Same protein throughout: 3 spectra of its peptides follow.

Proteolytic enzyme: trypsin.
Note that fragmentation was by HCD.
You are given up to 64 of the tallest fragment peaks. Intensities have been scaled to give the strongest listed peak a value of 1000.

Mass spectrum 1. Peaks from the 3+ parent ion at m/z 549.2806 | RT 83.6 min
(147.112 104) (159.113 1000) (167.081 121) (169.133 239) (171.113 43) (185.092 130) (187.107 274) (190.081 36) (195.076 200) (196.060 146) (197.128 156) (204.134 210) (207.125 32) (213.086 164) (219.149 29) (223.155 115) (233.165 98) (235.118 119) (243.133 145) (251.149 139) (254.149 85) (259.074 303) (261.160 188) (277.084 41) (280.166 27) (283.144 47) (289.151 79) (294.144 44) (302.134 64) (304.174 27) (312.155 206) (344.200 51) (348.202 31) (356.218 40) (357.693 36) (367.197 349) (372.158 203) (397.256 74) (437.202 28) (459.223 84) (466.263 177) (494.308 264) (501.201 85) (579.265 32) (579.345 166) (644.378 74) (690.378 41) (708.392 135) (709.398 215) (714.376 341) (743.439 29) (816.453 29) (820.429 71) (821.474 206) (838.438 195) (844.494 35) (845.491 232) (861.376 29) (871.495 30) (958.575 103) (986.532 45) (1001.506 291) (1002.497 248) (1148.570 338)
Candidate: SVDPVFYETNPHLK (prob. 0.99)
Fragment assignments:
* 147.11 = y1
* 159.11 = a2
* 187.11 = b2
* 302.13 = b3
* 312.16 = int VDP
* 348.20 = int PHL
* 397.26 = y3
* 459.22 = int DPVF
* 494.31 = y4
* 709.40 = y6
* 820.43 = y7-H2O
* 838.44 = y7
* 1001.51 = y8
* 1148.57 = y9

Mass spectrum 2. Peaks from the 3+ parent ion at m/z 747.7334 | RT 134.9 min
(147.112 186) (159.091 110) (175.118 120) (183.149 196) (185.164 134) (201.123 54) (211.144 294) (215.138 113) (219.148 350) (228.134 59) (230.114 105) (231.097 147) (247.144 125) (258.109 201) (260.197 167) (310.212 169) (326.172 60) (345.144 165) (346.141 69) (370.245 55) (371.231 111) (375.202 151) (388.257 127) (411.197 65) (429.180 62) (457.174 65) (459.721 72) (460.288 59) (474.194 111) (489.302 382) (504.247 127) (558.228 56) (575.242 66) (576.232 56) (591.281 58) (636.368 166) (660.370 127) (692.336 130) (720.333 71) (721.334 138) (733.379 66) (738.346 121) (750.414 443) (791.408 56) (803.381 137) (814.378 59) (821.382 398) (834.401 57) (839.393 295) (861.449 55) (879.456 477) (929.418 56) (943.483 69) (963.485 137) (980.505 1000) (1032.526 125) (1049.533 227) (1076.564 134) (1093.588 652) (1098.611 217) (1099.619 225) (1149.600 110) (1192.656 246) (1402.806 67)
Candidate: FVQESFTPLVITENFTQLK (prob. 0.99)
Fragment assignments:
* 147.11 = y1
* 183.15 = int PL-CO
* 211.14 = int PL
* 215.14 = int IT
* 219.15 = a2
* 228.13 = int VQ
* 230.11 = int TQ
* 231.10 = int TE
* 247.14 = b2
* 258.11 = int QE
* 260.20 = y2
* 310.21 = int PLV
* 370.25 = y3-H2O
* 371.23 = y3-NH3
* 375.20 = b3
* 388.26 = y3
* 489.30 = y4
* 504.25 = b4
* 591.28 = b5
* 636.37 = y5
* 720.33 = b6-H2O
* 733.38 = y6-NH3
* 738.35 = b6
* 750.41 = y6
* 821.38 = b7-H2O
* 839.39 = b7
* 861.45 = y7-H2O
* 879.46 = y7
* 963.49 = y8-NH3
* 980.51 = y8
* 1049.53 = b9
* 1076.56 = y9-NH3
* 1093.59 = y9
* 1192.66 = y10
* 1402.81 = y12

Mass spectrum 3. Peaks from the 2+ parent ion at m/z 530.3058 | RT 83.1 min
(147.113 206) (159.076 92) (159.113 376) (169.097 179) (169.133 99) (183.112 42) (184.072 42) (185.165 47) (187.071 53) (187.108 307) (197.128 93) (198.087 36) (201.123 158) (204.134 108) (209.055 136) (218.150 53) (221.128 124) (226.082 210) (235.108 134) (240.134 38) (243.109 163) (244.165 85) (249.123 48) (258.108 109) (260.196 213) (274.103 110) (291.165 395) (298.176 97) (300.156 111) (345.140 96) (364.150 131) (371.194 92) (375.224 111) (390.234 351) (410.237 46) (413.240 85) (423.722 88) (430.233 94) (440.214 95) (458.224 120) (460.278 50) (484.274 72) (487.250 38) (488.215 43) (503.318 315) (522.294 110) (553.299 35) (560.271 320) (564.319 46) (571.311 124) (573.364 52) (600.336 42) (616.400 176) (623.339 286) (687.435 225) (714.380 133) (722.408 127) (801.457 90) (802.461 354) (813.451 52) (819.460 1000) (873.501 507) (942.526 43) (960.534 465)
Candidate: VSADALLVSGK (prob. 0.99)
Fragment assignments:
* 147.11 = y1
* 159.08 = int SA
* 159.11 = a2
* 169.10 = b2-H2O
* 187.07 = int AD
* 187.11 = b2
* 204.13 = y2
* 240.13 = b3-H2O
* 258.11 = int ADA
* 274.10 = int SAD
* 291.17 = y3
* 300.16 = int DAL
* 345.14 = int SADA
* 371.19 = int ADAL
* 390.23 = y4
* 413.24 = int DALL
* 503.32 = y5
* 616.40 = y6
* 687.44 = y7
* 802.46 = y8
* 873.50 = y9
* 942.53 = y10-H2O
* 960.53 = y10
Probably mixed in: NQPVTFDLK, 2+, precursor 531.29. Ions: b2 243.11, y2 260.20, y3 375.22, y4 522.29, y5 623.34, y6 722.41, y7 819.46

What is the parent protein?
Adenylate cyclase (B9G79_17840, A0A1Z3NCW3, Bdellovibrio bacteriovorus).

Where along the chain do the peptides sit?
FVQESFTPLVITENFTQLK (52-70), VSADALLVSGK (579-589), SVDPVFYETNPHLK (628-641).

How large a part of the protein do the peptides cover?
Residues covered: 44; residues in the protein: 649; coverage: 7%.